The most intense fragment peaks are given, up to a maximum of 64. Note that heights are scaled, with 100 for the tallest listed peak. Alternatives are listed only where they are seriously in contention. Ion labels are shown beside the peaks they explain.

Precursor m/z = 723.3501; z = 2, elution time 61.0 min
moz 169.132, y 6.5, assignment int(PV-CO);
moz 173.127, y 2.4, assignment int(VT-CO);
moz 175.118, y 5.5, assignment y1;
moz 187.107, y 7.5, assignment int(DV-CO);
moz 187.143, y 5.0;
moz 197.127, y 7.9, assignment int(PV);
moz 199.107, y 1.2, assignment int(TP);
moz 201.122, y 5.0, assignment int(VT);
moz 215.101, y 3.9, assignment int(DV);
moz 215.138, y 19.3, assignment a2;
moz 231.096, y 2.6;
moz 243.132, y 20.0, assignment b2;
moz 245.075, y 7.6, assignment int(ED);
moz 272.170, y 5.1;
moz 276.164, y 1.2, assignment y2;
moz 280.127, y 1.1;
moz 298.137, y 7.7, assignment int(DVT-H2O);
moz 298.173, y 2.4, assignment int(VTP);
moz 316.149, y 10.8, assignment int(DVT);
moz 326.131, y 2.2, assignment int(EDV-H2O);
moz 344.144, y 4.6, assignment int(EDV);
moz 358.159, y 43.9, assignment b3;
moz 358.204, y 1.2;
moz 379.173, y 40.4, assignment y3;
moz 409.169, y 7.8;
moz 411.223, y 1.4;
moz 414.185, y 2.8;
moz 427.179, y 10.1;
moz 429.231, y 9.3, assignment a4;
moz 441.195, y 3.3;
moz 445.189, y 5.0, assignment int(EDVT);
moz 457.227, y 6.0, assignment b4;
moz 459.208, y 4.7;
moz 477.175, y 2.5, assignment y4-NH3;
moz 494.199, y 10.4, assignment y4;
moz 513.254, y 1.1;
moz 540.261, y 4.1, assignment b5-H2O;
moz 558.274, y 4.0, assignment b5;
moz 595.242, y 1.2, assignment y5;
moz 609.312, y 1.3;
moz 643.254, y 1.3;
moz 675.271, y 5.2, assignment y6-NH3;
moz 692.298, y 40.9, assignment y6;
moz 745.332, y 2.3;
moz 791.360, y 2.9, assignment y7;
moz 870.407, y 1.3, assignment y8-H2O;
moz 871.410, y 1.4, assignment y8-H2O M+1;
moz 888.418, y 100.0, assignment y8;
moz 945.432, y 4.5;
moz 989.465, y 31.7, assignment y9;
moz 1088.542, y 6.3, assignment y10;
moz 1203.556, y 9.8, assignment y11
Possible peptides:
* IEDVTPVPTDCTR [confident]
PTMs: none; Mass error: -0.8 ppm; Intensity explained: 89%; Cleavages seen: 11 of 12; Measured neutral mass: 1444.686 Da

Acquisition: Digestion enzyme: trypsin. Mass spectrometer: Q Exactive. Fragmentation method: HCD.